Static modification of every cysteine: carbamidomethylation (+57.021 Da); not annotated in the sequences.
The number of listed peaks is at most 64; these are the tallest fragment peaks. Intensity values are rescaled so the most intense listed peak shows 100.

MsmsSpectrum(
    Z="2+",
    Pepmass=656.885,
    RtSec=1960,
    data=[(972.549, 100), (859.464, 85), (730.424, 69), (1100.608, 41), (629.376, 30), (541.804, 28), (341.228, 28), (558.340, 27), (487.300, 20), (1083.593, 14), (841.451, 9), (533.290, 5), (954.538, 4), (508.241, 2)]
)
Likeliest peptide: VLQLETAAGAAIR
Conf.: very strong
Modified residues: none; Molecular formula: C57H101N17O18; Intensity explained: 98%; Bond coverage: 8 of 12
What each peak is:
m/z 487.300: y(5)
m/z 558.340: y(6) +A
m/z 629.376: y(7) +A
m/z 730.424: y(8) +T
m/z 859.464: y(9) +E
m/z 972.549: y(10) +L
m/z 1100.608: y(11) +Q
m/z 954.538: b(10)
m/z 341.228: y(3)-H2O
m/z 841.451: y(9)-H2O
m/z 1083.593: y(11)-NH3
m/z 541.804: y(11)-H2O 2+

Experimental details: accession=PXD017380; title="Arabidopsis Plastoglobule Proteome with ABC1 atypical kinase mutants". The sample was sourced from Arabidopsis thaliana. Recorded for this sample: strain: Col-0; time: 2.5 weeks growth; medium: soil, 16 hour photoperiod. Digestion enzyme: trypsin. Spectra from Q Exactive.